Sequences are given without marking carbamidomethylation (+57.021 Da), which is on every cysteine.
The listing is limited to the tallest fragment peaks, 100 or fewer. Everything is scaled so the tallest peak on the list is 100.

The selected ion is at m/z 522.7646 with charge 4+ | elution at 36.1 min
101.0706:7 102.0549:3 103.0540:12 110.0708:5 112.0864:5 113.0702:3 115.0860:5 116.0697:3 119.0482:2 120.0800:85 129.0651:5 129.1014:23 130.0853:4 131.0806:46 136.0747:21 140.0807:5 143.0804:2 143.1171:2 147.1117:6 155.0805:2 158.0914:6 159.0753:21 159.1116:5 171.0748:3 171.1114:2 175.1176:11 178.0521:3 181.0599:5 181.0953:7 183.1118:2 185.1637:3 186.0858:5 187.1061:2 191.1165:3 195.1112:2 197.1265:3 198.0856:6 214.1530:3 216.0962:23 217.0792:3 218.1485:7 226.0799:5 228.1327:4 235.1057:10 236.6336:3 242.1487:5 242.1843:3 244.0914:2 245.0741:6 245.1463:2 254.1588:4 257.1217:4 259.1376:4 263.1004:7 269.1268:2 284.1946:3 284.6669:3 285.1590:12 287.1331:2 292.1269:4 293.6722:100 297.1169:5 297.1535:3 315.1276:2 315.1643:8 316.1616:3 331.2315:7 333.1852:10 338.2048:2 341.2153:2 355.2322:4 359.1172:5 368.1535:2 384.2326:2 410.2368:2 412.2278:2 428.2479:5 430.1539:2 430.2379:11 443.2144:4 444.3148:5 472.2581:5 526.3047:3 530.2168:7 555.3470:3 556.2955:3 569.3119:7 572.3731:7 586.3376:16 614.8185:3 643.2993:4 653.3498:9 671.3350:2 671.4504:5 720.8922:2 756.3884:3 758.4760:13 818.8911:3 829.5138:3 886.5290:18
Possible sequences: {"FDENAAVILKNDGDPRGTR": 0.90}
Molecular formula: C88H142N28O31
Mass error: -4.9 ppm
Bond coverage: 7 of 18
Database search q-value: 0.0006
Taxon: Streptomyces coelicolor
Measured neutral mass: 2087.029 Da
Annotated peaks: 102.0549 = immonium E, 112.0864 = immonium R-NH3, 120.0800 = immonium F, 158.0914 = y1-NH3, 175.1176 = y1, 235.1057 = a2, 236.6336 = y4-NH3++, 242.1487 = internal AAV, 245.1463 = y4++, 257.1217 = internal NAA, 259.1376 = y2-NH3, 263.1004 = b2, 284.1946 = internal AVI, 284.6669 = y5-H2O++, 285.1590 = y5-NH3++, 293.6722 = y5++, 297.1169 = internal ENA-H2O, 315.1276 = internal ENA, 316.1616 = y3-NH3, 333.1852 = y3, 355.2322 = internal AAVI, 359.1172 = internal DEN, 412.2278 = internal PRGT, 430.1539 = internal DENA, 472.2581 = y4-NH3, 569.3119 = y5-NH3, 586.3376 = y5, 614.8185 = y11++, 720.8922 = y13++
Apparently also in the isolation window: SAGASVQLLAK, charge 2, m/z 522.80; its peaks: 147.1117 = y1, 159.0753 = b2, 216.0962 = b3, 218.1485 = y2, 287.1331 = b4, 331.2315 = y3, 444.3148 = y4, 572.3731 = y5, 758.4760 = y7, 886.5290 = y9

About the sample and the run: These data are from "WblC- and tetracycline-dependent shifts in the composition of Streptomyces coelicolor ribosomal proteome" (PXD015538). Organism: Streptomyces coelicolor A3(2). Sample conditions: strain: A3(2); material: 70S ribosome fraction; genotype: wild type; treatment: untreated. Proteins were proteolysed with trypsin. Spectra were acquired by HCD fragmentation; the instrument was Q Exactive.